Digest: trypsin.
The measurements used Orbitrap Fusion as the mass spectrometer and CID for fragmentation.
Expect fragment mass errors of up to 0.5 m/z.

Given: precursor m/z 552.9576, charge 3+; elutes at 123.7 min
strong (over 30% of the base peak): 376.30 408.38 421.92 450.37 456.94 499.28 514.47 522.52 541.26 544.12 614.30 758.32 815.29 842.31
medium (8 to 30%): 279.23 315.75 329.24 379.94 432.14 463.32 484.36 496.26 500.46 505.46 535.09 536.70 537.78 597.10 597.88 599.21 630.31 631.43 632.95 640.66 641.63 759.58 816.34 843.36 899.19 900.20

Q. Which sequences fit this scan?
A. [+229.1629]-LGVMQGPMGPMGPR
Confidence: high, 99%

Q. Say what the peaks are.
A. 279.23 [y5(2+)]; 329.24 [y3]; 421.92 [y8(2+)]; 450.37 [y9(2+)]; 456.94 [b7(2+)]; 499.28 [b3]; 514.47 [y10(2+)]; 522.52 [b8(2+)]; 599.21 [b10(2+)]; 614.30 [y6]; 630.31 [b4]; 631.43 [b4 isotope]; 758.32 [b5]; 815.29 [b6]; 816.34 [b6 isotope]; 842.31 [y8]; 843.36 [y8 isotope]